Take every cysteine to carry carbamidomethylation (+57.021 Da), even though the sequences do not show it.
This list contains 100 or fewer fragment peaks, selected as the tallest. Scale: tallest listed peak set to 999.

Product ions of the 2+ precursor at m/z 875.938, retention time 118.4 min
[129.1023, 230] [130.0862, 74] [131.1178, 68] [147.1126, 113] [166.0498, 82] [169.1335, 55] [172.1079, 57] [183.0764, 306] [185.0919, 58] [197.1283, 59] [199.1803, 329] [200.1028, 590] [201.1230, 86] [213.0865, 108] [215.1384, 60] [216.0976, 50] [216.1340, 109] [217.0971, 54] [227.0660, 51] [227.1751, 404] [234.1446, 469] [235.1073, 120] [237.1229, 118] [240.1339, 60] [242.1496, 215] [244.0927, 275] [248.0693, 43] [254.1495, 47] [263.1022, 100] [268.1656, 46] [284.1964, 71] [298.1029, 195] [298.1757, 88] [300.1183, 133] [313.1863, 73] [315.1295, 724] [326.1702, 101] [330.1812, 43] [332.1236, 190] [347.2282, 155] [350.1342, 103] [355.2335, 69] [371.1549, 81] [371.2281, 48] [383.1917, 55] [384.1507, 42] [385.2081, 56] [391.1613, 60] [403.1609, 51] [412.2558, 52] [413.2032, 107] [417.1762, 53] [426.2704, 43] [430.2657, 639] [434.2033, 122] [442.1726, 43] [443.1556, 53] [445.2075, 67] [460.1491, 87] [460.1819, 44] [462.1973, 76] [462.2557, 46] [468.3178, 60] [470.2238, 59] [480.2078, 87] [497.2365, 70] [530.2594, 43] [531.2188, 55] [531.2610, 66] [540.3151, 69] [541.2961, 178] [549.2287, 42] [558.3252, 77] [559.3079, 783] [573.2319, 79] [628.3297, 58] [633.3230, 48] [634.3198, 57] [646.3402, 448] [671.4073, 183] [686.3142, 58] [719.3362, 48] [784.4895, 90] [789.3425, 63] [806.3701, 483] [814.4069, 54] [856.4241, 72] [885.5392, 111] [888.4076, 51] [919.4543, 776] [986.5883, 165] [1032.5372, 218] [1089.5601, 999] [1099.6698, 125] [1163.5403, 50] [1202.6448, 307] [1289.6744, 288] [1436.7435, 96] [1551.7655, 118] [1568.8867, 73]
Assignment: AQDFSLGILCSPDISK, probability 99%
Mods: only the fixed ones; Elemental formula: C76H123N19O26S; Cleavages seen: 14 of 15; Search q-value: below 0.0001; Source protein: Retinol dehydrogenase 1 (rdh1, A0A8C4IL34); Observed mass: 1749.861 Da
Labelled peaks: [(147.1126, "y1 +K"), (234.1446, "y2 +S"), (347.2282, "y3 +I"), (462.2557, "y4 +D"), (559.3079, "y5 +P"), (646.3402, "y6 +S"), (806.3701, "y7 +C"), (919.4543, "y8 +L"), (1032.5372, "y9 +I"), (1089.5601, "y10 +G"), (1202.6448, "y11 +L"), (1289.6744, "y12 +S"), (1436.7435, "y13 +F"), (1551.7655, "y14 +D"), (200.1028, "b2 +AQ"), (315.1295, "b3 +D"), (462.1973, "b4 +F"), (549.2287, "b5 +S"), (719.3362, "b7 +LG"), (129.1023, "y1-H2O"), (130.0862, "y1-NH3"), (216.1340, "y2-H2O"), (541.2961, "y5-H2O"), (628.3297, "y6-H2O"), (789.3425, "y7-NH3"), (183.0764, "b2-NH3"), (298.1029, "b3-NH3"), (531.2188, "b5-H2O"), (814.4069, "b8-H2O"), (172.1079, "a2"), (434.2033, "a4"), (185.0919, "internal-SP"), (199.1803, "internal-IL-CO"), (201.1230, "internal-SL"), (213.0865, "internal-PD"), (216.0976, "internal-QD-CO"), (217.0971, "internal-FS-H2O"), (227.1751, "internal-IL"), (235.1073, "internal-FS"), (244.0927, "internal-QD"), (248.0693, "internal-CS"), (263.1022, "internal-DF"), (284.1964, "internal-LGI"), (300.1183, "internal-SPD"), (326.1702, "internal-PDI"), (332.1236, "internal-DFS-H2O"), (350.1342, "internal-DFS"), (371.2281, "internal-SLGI"), (391.1613, "internal-QDF"), (413.2032, "internal-SPDI"), (460.1491, "internal-CSPD")]

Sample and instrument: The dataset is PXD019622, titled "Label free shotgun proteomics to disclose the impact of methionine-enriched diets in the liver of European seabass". Sample species: Dicentrarchus labrax. The digesting enzyme was trypsin. The instrument in this experiment was Q Exactive.